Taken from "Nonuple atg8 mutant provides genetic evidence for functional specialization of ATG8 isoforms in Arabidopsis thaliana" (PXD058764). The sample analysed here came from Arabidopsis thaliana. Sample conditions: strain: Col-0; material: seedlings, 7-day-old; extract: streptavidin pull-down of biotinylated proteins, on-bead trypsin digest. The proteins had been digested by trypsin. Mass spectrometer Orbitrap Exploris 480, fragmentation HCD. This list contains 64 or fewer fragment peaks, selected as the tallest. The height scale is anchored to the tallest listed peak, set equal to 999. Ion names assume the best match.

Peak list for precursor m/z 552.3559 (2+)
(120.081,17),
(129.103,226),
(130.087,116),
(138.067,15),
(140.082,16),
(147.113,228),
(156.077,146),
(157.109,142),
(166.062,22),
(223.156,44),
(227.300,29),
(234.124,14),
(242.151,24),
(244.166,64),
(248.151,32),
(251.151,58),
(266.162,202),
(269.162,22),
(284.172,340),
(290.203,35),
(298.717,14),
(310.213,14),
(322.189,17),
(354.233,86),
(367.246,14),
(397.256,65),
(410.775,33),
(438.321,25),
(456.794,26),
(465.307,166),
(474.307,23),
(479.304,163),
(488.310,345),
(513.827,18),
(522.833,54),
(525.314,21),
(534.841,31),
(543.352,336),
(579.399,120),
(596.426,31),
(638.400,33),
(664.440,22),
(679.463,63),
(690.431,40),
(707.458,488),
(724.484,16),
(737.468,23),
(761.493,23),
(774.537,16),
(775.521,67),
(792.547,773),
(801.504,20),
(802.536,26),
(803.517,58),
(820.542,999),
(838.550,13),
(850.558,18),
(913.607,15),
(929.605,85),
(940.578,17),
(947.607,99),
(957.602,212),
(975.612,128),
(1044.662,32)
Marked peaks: 147.113 y1 +K | 284.172 y2 +H | 397.256 y3 +L | 525.314 y4 +Q | 638.400 y5 +L | 737.468 y6 +V | 850.558 y7 +L | 947.607 y8 +P | 474.307 y8++ | 367.246 b3 +RPL | 579.399 b5 +VL | 290.203 b5++ | 707.458 b6 +Q | 354.233 b6++ | 820.542 b7 +L | 410.775 b7++ | 957.602 b8 +H | 479.304 b8++ | 129.103 y1-H2O | 130.087 y1-NH3 | 266.162 y2-H2O | 690.431 b6-NH3 | 802.536 b7-H2O | 803.517 b7-NH3 | 940.578 b8-NH3 | 679.463 a6 | 792.547 a7 | 929.605 a8 | 543.352 precursor-H2O++ | 223.156 int. LH-CO | 242.151 int. LQ | 251.151 int. LH | 310.213 int. PLV | 664.440 int. PLVLQL
Possible peptides: {"RPLVLQLHK": "99%"}
Molecular formula: C51H90N16O11 | Calculated mass: 1102.6975 Da | Error: -0.2 ppm | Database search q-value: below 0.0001 | Measured neutral mass: 1102.697 Da | Order not shown by the fragments: none